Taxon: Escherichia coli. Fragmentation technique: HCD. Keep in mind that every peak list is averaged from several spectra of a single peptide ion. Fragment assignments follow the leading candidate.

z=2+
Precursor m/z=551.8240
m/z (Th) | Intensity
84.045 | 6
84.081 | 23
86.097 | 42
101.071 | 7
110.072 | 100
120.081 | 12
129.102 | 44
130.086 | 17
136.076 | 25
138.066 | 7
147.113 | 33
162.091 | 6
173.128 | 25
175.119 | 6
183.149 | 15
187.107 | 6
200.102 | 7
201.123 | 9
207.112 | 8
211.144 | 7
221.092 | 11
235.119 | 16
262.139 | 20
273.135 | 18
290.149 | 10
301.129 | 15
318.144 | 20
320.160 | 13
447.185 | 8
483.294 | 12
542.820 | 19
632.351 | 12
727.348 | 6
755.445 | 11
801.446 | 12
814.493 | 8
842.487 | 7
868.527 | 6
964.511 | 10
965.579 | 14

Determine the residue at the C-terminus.
That is lysine (K).

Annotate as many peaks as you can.
147.113 y(1) +K; 755.445 y(6); 868.527 y(7) +I; 965.579 y(8) +P; 483.294 y(8)(2+); 235.119 b(2) +HP; 129.102 y(1)-H2O; 130.086 y(1)-NH3; 542.820 parent-H2O(2+); 183.149 internal-PI-CO; 211.144 internal-PI; 221.092 internal-YG; 84.081 K-NH3 immonium; 86.097 L/I immonium; 110.072 H immonium; 120.081 F immonium; 136.076 Y immonium

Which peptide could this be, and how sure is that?
HPIYGKFIK [0.99]

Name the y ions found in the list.
y1, y6, y7 and y8.

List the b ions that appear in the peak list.
b2.